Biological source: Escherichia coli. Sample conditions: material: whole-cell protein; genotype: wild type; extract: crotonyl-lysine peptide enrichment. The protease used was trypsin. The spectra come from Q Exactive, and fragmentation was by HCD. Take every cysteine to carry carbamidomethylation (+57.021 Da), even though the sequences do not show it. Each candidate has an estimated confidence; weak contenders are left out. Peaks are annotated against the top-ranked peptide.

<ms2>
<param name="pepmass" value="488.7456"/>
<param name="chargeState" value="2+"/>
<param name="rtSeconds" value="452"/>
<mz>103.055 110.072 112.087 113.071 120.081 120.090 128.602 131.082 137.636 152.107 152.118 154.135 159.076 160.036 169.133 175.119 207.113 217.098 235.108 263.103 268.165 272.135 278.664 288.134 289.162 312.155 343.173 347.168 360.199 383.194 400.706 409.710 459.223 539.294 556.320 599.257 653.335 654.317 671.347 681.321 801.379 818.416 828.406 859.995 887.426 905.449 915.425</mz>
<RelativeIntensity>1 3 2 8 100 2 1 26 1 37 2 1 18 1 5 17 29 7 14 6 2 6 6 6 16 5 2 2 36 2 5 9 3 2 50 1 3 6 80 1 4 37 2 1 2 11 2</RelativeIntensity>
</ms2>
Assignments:
175.119	y1
289.162	y2
360.199	y3
556.320	y4
278.664	y4 2+
671.347	y5
818.416	y6
409.710	y6 2+
905.449	y7
159.076	b2
272.135	y2-NH3
343.173	y3-NH3
539.294	y4-NH3
653.335	y5-H2O
654.317	y5-NH3
400.706	y6-H2O 2+
288.134	b3-H2O
131.082	a2
207.113	int. SF-CO
217.098	int. SF-H2O
235.108	int. SF
263.103	int. FD
268.165	int. K[+68.0262]A
312.155	int. DK[+68.0262]
383.194	int. DK[+68.0262]A
459.223	int. FDK[+68.0262]
112.087	imm(R-NH3)
120.081	imm(F)
Suggested sequence: ASFDK[+68.0262]ANR
Conf.: firm
Other candidates: -
PTMs: crotonylation on K5; Mass error: -0.8 ppm; Neutral mass: 975.477 Da; Order not fixed by the main ion series: none